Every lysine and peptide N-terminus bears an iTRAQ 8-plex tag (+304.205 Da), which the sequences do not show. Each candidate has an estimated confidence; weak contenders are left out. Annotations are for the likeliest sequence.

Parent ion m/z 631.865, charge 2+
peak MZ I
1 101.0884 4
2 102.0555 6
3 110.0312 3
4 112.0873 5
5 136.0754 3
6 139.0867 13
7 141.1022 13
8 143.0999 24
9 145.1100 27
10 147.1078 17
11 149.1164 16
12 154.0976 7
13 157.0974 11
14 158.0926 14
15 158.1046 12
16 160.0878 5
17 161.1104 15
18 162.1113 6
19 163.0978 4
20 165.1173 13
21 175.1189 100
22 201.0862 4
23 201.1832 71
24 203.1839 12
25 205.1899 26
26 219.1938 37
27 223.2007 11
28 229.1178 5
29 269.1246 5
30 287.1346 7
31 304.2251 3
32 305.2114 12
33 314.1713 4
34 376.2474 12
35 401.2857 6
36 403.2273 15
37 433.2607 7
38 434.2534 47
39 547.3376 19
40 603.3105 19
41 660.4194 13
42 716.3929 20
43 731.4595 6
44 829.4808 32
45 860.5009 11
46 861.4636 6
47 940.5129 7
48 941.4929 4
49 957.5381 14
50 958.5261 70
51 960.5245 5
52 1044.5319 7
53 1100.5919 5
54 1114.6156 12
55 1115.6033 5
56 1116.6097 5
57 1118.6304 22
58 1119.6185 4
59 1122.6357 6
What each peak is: 175.12 (y1) | 403.23 (y3) | 603.31 (y5) | 716.39 (y6) | 829.48 (y7) | 434.25 (b1) | 547.34 (b2) | 660.42 (b3) | 731.46 (b4) | 860.50 (b5) | 158.09 (y1-NH3) | 287.13 (y2-NH3) | 314.17 (int(LAE)) | 102.06 (imm E) | 112.09 (imm R-NH3) | 305.21 (cleaved tag)
Top hit: EILAEVER, 99%
Mods: only the fixed ones; Elemental formula: C48[13C]7H95N14[15N]O18; Backbone bonds with an ion: 6 of 7; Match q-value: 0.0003

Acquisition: The sample was obtained from Acanthochromis polyacanthus. Sample conditions: material: whole brain; time: juvenile, 5 weeks old; extract: protein, tryptic peptides, SCX fractionated; mixed channels: control and elevated CO2 (short-term, long-term, inter-generational) for sensitive and tolerant parental phenotypes. The enzyme used for digestion was trypsin. The instrument used was Q Exactive HF.